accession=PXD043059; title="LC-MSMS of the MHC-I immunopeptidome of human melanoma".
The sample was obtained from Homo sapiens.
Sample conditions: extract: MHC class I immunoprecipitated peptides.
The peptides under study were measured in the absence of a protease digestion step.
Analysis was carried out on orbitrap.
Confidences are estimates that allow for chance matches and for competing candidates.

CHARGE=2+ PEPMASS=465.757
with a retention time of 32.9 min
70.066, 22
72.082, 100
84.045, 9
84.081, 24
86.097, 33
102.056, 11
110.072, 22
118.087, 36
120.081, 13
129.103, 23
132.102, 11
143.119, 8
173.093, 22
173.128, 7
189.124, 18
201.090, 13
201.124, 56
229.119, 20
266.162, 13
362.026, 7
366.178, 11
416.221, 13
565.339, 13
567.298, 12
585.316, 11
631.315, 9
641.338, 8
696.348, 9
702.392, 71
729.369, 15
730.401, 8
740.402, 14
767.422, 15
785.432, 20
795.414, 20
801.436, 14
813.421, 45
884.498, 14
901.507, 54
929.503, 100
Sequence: VEHKFTAV - confident
Mods: none; Monoisotopic mass: 929.4971 Da; Intensity explained: 58%; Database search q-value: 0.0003; Source protein: Kelch repeat and BTB domain-containing protein 2 (KBTBD2, Q8IY47); Position in protein: 156-163; Organism: Homo sapiens; Measured neutral mass: 929.499 Da; Order taken from the database: K4-F5
Explained peaks:
72.08  immonium V
84.05  immonium E-H2O
84.08  immonium K-NH3
102.06  immonium E
110.07  immonium H
118.09  y1
120.08  immonium F
173.09  int(TA)
189.12  y2
201.12  a2
229.12  b2
266.16  int(HK)
366.18  b3
416.22  y7++
565.34  y5
641.34  b5
702.39  y6
785.43  a7
795.41  b7-H2O
813.42  b7